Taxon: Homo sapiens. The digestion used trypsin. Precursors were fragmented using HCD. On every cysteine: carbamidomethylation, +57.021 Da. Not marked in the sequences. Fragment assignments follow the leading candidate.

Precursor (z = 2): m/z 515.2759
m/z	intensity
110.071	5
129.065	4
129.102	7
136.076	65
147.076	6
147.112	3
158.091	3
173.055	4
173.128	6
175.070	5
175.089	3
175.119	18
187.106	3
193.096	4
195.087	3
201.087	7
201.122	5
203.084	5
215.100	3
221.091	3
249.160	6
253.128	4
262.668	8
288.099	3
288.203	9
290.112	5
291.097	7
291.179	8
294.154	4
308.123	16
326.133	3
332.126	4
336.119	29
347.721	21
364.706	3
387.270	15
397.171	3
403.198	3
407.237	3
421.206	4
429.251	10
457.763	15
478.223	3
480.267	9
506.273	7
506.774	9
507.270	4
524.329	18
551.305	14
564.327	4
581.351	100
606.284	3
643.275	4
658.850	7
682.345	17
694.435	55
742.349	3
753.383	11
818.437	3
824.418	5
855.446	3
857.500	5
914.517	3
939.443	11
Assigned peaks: y1 +R 175.119, y2 +I 288.203, y3 +V 387.270, y4 +H 524.329, y4^2 262.668, y5 +G 581.351, y5^2 291.179, y6 +L 694.435, y6^2 347.721, y7 +Y 857.500, y7^2 429.251, y8 +G 914.517, y8^2 457.763, b2 +N[Deamidated]G 173.055, b3 +Y 336.119, b7 742.349, y1-NH3 158.091, y5-NH3 564.327, a3 308.123, parent-H2O^2 506.273, int(GY-CO) 193.096, int(GH) 195.087, int(GY) 221.091, int(GHV) 294.154, int(LGHV) 407.237, imm(H) 110.071, imm(Y) 136.076, parent-H2O^2 iso1 506.774
Putative IDs:
1. N[Deamidated]GYLGHVIR (0.99)
PTMs: deamidation on N1
Intensity explained: 69%
From protein: Protein sel-1 homolog 3 (SEL1L3, Q68CR1)
Location: 871-879
Organism: Homo sapiens
Precursor neutral mass: 1028.537 Da
Residues whose order the peaks leave open: none